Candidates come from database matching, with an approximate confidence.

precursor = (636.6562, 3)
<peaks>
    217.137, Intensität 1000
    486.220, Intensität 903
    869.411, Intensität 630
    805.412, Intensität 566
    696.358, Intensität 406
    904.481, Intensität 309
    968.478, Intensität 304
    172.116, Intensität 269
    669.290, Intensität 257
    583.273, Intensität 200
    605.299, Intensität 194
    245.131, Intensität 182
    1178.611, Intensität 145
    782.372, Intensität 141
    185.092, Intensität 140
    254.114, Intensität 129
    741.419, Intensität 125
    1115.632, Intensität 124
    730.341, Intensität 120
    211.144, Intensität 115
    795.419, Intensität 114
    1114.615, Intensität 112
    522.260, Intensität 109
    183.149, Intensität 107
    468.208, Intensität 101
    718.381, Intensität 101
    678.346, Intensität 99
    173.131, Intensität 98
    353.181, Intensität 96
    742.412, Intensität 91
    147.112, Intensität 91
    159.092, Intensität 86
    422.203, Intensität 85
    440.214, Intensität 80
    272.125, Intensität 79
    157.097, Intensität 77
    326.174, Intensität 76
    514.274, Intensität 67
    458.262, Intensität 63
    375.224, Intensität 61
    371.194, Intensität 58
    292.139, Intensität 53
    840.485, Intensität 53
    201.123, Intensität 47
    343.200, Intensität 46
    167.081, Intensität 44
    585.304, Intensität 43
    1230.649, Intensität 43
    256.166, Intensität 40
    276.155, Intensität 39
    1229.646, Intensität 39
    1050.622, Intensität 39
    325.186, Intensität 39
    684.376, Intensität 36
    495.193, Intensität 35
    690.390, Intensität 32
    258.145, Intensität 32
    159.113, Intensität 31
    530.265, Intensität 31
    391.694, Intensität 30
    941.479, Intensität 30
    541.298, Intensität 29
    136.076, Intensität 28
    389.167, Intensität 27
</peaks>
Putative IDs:
- MLPSSVDPLVSLM[Oxidation]M[Oxidation]VEK - secure, 99%
Elemental formula: C82H142N18O27S3
Monoisotopic mass: 1906.9454 Da
Error: +0.7 ppm
Intensity explained: 67%
Bonds covered: 10 of 16
Source protein: 26S proteasome regulatory subunit 8 homolog (SMACR_04125, A0A8S8ZHT0)
Species: Sordaria macrospora
Precursor neutral mass: 1906.947 Da
Residues the ladder does not order: M1-L2, P3-D7, P8-L9
Annotation:
147.11 y1
276.16 y2
375.22 y3
522.26 y4
669.29 y5
782.37 y6
391.69 y6^2
869.41 y7
968.48 y8
1178.61 y10
245.13 b2
730.34 b7
258.15 y2-18
458.26 y4-64
605.30 y5-64
718.38 y6-64
805.41 y7-64
904.48 y8-64
1114.62 y10-64
1229.65 y11-64
217.14 a2
254.11 internal PSS-18
272.13 internal PSS
371.19 internal PSSV
389.17 internal SSVD
486.22 internal PSSVD
495.19 internal SLM[Oxidation]M[Oxidation]
583.27 internal PSSVDP
1230.65 y11-64 13C

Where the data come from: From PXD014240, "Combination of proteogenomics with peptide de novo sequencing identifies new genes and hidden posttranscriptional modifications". Sampled organism(s): Sordaria macrospora. Sample conditions: strain: R19027 (wild type); genotype: wild type; genome: PRJNA391581; material: mycelium; time: 7 days; medium: BMM liquid medium; method: trypsin digestion, pH 8. Enzyme: trypsin.